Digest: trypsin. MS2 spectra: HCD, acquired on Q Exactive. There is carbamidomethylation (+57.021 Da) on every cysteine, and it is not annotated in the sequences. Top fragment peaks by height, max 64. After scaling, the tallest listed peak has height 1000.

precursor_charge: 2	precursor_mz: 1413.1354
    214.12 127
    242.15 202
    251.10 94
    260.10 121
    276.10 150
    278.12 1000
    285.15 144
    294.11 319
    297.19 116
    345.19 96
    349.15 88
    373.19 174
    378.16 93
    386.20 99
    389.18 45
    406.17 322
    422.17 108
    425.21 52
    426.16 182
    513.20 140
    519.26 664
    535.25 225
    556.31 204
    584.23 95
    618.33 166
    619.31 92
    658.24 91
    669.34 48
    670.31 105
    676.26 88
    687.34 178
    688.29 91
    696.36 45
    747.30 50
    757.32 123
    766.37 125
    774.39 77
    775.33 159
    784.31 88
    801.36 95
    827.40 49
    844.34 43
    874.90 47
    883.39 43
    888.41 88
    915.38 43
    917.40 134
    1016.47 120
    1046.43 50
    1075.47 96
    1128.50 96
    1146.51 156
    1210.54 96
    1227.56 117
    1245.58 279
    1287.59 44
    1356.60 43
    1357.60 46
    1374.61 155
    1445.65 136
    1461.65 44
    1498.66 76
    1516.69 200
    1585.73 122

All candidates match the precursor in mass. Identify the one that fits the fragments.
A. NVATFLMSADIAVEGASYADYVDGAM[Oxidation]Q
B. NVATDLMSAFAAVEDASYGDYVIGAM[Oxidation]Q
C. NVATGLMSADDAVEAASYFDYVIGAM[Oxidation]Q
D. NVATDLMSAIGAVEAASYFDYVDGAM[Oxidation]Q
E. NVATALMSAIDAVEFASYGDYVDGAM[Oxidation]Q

C; NVATGLMSADDAVEAASYFDYVIGAM[Oxidation]Q.

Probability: 99%
Fragment ions: {"294.11": "y2", "422.17": "y4", "535.25": "y5", "214.12": "b2", "285.15": "b3", "386.20": "b4", "556.31": "b6", "687.34": "b7", "774.39": "b8", "1075.47": "b11", "1146.51": "b12", "1245.58": "b13", "1374.61": "b14", "1445.65": "b15", "1516.69": "b16", "276.10": "y2-H2O", "425.21": "b5-H2O", "669.34": "b7-H2O", "670.31": "b7-NH3", "827.40": "b9-H2O", "1128.50": "b12-H2O", "1227.56": "b13-H2O", "1356.60": "b14-H2O", "1357.60": "b14-NH3", "1498.66": "b16-H2O", "1585.73": "b17-H2O", "242.15": "int(IGA)", "378.16": "int(DYV)", "389.18": "int(GLMS)", "513.20": "int(SYFD)"}